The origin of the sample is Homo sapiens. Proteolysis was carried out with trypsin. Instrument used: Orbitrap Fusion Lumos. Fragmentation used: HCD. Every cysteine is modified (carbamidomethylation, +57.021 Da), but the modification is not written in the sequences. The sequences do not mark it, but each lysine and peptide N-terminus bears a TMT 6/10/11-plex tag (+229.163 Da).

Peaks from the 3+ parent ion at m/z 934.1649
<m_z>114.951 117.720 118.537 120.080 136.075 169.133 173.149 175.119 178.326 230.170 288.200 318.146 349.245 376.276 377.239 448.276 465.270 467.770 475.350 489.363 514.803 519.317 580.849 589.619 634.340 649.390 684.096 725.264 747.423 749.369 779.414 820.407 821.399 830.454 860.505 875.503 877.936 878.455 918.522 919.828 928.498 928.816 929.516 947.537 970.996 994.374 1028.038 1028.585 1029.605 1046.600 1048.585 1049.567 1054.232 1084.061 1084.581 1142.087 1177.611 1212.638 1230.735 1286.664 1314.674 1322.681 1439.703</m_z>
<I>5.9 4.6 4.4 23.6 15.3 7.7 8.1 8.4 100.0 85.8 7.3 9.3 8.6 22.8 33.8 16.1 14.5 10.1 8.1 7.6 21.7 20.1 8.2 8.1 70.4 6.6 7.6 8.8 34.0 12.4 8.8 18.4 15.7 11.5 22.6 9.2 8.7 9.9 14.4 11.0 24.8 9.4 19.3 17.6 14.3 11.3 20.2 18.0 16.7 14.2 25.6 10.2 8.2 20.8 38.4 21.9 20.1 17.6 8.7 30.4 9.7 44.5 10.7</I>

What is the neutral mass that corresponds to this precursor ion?
2799.473 Da, the result of (m/z minus 1.00728) times 3.

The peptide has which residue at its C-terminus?
Lysine [K].

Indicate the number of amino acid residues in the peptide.
21 residues.

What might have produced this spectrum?
1. FAADIISVLAMTMSGERECLK [99%]

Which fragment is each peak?
immonium F (120.080), intact tag (230.170), a1 (349.245), y1 (376.276), b1 (377.239), b2 (448.276), y5++ (467.770), y2 (489.363), b3 (519.317), b4 (634.340), y3 (649.390), b5 (747.423), y12++ (821.399), b6 (860.505), y13++ (877.936), parent-NH3+++ (928.498), b7-H2O (929.516), b7 (947.537), y15++ (970.996), b8-H2O (1028.585), b8 (1046.600), y17++ (1084.061), y20++ (1212.638), b10 (1230.735), y10 (1439.703)